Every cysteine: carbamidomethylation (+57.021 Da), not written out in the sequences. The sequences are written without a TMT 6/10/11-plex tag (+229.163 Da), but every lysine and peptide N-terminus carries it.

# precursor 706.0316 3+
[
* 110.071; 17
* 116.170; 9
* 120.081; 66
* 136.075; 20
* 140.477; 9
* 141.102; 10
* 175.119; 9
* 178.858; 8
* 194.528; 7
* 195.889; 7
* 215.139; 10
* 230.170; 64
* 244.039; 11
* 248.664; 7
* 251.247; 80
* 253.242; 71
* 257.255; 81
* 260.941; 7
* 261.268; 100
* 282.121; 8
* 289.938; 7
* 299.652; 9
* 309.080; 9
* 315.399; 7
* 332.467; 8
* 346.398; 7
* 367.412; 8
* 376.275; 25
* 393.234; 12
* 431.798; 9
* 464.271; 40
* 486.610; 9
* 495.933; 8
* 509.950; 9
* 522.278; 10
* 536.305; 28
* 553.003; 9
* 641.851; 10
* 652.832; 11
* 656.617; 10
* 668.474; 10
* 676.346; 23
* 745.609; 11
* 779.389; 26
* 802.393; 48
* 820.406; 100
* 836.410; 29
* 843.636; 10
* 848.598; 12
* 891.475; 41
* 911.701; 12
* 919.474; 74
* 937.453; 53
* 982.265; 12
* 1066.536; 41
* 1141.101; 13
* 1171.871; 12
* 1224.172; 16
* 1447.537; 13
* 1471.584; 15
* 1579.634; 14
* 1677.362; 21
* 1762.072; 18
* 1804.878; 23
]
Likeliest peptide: YAPDGSVFITGGADCK [secure]
Mods: only the fixed ones | Theoretical neutral mass: 2115.0712 Da | Organism: Mytilus galloprovincialis
Ion assignments:
- b6+, 820.406
- b7+, 919.474
- immonium F, 120.081
- intact tag, 230.170
- y7+, 937.453
- b6-H2O+, 802.393
- a7+, 891.475
- b8+, 1066.536
- b2+, 464.271
- y6+, 836.410
- y2+, 536.305
- y5+, 779.389
- y1+, 376.275
- b4+, 676.346
- immonium Y, 136.075
- b1+, 393.234

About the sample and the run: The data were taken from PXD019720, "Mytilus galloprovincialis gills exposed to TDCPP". Source species: Mytilus galloprovincialis. The sample: run type: fraction series; material: gills; mixed conditions: control, solvent control (acetone) and TDCPP 10 µg/L at 7 and 28 days; extract: high pH reversed-phase peptide fraction; fraction: fraction 5. The proteins underwent trypsin digestion. Mass spectrometer used: LTQ Orbitrap Elite.